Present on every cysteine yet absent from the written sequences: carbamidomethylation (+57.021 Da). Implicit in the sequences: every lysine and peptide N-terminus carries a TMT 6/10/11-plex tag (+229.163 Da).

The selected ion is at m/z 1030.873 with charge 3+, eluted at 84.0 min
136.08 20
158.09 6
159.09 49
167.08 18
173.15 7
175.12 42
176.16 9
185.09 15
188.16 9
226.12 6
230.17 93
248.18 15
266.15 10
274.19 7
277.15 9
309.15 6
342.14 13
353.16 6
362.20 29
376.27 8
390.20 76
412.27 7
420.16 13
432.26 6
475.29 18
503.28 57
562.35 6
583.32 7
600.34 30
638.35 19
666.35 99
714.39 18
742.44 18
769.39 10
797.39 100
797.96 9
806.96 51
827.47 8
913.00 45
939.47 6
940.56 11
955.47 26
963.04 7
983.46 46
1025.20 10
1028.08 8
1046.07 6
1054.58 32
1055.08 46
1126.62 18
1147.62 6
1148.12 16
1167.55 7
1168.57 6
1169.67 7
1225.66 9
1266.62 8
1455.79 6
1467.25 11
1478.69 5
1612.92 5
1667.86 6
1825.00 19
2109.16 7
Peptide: CLYMWPSVPDEKGELLNPAGTVR
Confidence in the match: 99%
Could also be: -
PTMs: only the fixed ones; Theoretical neutral mass: 3089.6084 Da; Bond coverage: 17 of 22; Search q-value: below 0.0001; Precursor neutral mass: 3089.597 Da; Order taken from the database: P6-S7, P9-D10, G13-E14, P18-A19, G20-T21
Fragment ions: 797.39 = b4, 666.35 = b3, 230.17 = intact tag, 390.20 = b1, 503.28 = b2, 806.96 = y13 2+, 159.09 = imm W, 1055.08 = y18 2+ iso1, 983.46 = b5, 913.00 = y15 2+, 175.12 = y1, 1054.58 = y18 2+, 600.34 = y6, 362.20 = a1, 955.47 = a5, 136.08 = imm Y, 1825.00 = y15, 638.35 = a3, 714.39 = y7, 475.29 = a2, 742.44 = y12 2+, 167.08 = internal PS-H2O, 1126.62 = y11, 1148.12 = y19 2+ iso1, 185.09 = internal PS, 940.56 = y9, 769.39 = a4, 1025.20 = parent-NH3 3+, 797.96 = y13-H2O 2+, 277.15 = internal LY, 827.47 = y8, 1266.62 = b8, 1167.55 = b7, 274.19 = y2, 583.32 = y6-NH3, 226.12 = internal PAG, 1046.07 = y18-NH3 2+, 1147.62 = y19 2+, 158.09 = y1-NH3, 432.26 = y4, 1478.69 = b10, 1612.92 = y13

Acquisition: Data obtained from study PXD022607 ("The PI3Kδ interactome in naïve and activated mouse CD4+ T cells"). Origin (species): Mus musculus. Conditions of this sample: material: CD4+ T cell blasts; extract: streptavidin affinity purification; mixed: p110δ-AviTag vs control pull-down, unstimulated vs TCR-stimulated. The digesting enzyme was trypsin. Instrument: Q Exactive Plus (fragmentation by HCD).